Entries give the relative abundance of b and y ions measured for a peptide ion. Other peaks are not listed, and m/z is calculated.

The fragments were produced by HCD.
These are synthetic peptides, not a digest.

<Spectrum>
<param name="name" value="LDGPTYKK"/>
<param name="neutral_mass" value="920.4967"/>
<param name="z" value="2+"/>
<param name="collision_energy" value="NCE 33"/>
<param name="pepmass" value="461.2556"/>
<mz>147.11 229.12 275.21 318.69 347.20 404.71 438.27 539.32 636.37 693.39 808.42</mz>
<intensity>629 330 270 90 320 120 170 170 190 889 999</intensity>
<ann>"y1" "b2" "y2" "y5++" "y6++" "y7++" "y3" "y4" "y5" "y6" "y7"</ann>
</Spectrum>

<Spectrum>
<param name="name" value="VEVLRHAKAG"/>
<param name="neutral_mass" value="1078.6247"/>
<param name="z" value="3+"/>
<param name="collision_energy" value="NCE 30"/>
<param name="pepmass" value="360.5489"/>
<mz>147.08 229.12 275.17 346.21 376.73 426.26 483.27 490.79 639.37 752.45</mz>
<intensity>230 490 310 100 300 929 140 999 140 360</intensity>
<ann>"y2" "b2" "y3" "y4" "y7++" "y8++" "y5" "y9++" "y6" "y7"</ann>
</Spectrum>

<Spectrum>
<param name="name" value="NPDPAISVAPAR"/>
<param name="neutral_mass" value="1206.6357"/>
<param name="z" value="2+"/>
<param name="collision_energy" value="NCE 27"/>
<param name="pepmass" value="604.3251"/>
<mz>175.12 212.10 327.13 343.21 414.25 424.18 441.26 495.22 498.78 513.31 547.30 600.35 608.30 695.34 713.43 784.47 794.40 865.44 881.52 962.49 996.55 1033.53</mz>
<intensity>40 430 180 100 190 10 320 50 50 110 190 619 70 40 170 90 60 30 999 20 110 10</intensity>
<ann>"y1" "b2" "b3" "y3" "y4" "b4" "y9++" "b5" "y10++" "y5" "y11++" "y6" "b6" "b7" "y7" "y8" "b8" "b9" "y9" "b10" "y10" "b11"</ann>
</Spectrum>

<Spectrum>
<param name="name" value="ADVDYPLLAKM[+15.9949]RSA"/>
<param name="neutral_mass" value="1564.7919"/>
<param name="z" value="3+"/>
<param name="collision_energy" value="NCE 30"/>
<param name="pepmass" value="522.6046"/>
<mz>187.07 286.14 333.19 340.18 396.72 401.17 453.27 480.22 501.79 583.32 608.32 640.84 679.36 690.37 738.88 747.88 792.44 905.52 1002.58</mz>
<intensity>390 60 20 10 50 50 30 70 999 829 120 999 190 669 20 220 140 60 140</intensity>
<ann>"b2" "b3" "y3" "y6++" "y7++" "b4" "y8++" "y4" "y9++" "y10++" "y5" "y11++" "y6" "y12++" "b13++" "y13++" "y7" "y8" "y9"</ann>
</Spectrum>

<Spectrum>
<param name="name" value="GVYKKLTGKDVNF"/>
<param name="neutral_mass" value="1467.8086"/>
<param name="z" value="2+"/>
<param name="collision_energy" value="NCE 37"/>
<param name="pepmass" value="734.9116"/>
<mz>157.10 166.09 280.13 320.16 488.30 545.82 576.35 595.35 622.32 679.34 689.43 780.39 790.48 847.50 893.47 1021.57</mz>
<intensity>913 851 999 308 814 938 493 666 247 444 888 370 506 247 579 765</intensity>
<ann>"b2" "y1" "y2" "b3" "b9++" "b10++" "b5" "b11++" "y5" "y6" "b6" "y7" "b7" "b8" "y8" "y9"</ann>
</Spectrum>